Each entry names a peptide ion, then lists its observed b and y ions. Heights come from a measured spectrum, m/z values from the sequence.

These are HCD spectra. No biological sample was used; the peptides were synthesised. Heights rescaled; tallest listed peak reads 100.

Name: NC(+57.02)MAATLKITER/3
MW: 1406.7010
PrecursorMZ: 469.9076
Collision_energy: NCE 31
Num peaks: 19
175.12 14 y1
259.65 2 y4^2
275.08 15 b2
304.16 2 y2
323.70 8 y5^2
380.24 6 y6^2
405.21 22 y3
406.12 3 b3
430.76 20 y7^2
466.28 30 y8^2
501.80 100 y9^2
518.29 40 y4
567.32 51 y10^2
646.39 29 y5
647.34 13 y11^2
759.47 13 y6
860.52 10 y7
931.56 11 y8
1002.59 8 y9

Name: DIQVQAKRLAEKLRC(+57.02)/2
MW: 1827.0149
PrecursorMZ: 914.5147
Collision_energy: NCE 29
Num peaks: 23
179.05 7 y1
229.12 3 b2
335.15 3 y2
357.18 13 b3
448.23 4 y3
456.25 4 b4
576.33 26 y4
587.35 2 y9^2
622.87 2 y10^2
686.90 3 y11^2
690.90 3 b12^2
705.37 3 y5
736.43 3 y12^2
747.44 6 b13^2
776.41 4 y6
783.44 2 b7
800.46 7 y13^2
825.49 63 b14^2
857.00 100 y14^2
889.49 7 y7
939.54 3 b8
1252.70 14 b11
1380.80 3 b12

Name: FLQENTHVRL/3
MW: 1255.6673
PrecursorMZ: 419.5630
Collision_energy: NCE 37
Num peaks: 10
132.10 36 y1
262.67 25 y4^2
288.20 57 y2
313.19 17 y5^2
387.27 100 y3
524.33 97 y4
625.38 57 y5
739.42 91 y6
868.46 85 y7
996.52 17 y8

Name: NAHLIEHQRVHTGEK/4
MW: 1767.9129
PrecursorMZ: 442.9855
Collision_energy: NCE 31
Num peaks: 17
147.11 33 y1
186.09 10 b2
323.15 14 b3
333.18 15 y3
364.53 17 y9^3
434.22 46 y4
445.24 17 y11^3
477.76 31 y8^2
482.93 28 y12^3
528.62 100 y13^3
541.61 21 b14^3
546.29 34 y9^2
552.30 26 y14^3
610.81 25 y10^2
667.35 47 y11^2
668.36 20 b11^2
723.89 22 y12^2